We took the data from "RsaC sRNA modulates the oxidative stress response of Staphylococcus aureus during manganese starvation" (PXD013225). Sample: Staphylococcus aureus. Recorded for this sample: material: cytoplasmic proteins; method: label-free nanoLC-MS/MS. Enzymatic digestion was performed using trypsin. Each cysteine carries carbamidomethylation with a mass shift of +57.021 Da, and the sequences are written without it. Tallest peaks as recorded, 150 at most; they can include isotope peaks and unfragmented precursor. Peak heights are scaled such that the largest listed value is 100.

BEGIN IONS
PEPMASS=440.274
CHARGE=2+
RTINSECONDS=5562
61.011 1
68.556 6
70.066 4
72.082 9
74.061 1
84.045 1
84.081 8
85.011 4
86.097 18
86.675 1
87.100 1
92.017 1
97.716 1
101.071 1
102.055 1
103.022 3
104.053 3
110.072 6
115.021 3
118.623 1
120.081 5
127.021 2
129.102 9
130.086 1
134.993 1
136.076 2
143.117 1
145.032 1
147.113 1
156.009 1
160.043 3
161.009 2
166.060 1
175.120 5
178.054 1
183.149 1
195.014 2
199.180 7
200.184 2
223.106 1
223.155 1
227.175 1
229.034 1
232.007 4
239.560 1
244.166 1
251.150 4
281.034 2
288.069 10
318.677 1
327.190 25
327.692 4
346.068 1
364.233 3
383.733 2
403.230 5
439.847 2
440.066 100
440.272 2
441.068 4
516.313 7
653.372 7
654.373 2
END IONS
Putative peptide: IIHLLDR [high]
Molecular formula: C40H70N12O10 | Explained intensity: 32% | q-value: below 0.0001
Annotated peaks:
m/z 175.120: y(1)
m/z 403.230: y(3)
m/z 516.313: y(4)
m/z 653.372: y(5)
m/z 327.190: y(5) 2+
m/z 383.733: y(6) 2+
m/z 227.175: b(2)
m/z 364.233: b(3)
m/z 318.677: y(5)-NH3 2+
m/z 199.180: a(2)
m/z 440.272: parent 2+
m/z 223.155: IH-CO internal
m/z 251.150: IH internal
m/z 86.097: immonium L/I
m/z 110.072: immonium H
m/z 87.100: immonium L/I isotope
m/z 200.184: a(2) isotope
m/z 327.692: y(5) 2+ isotope
m/z 654.373: y(5) isotope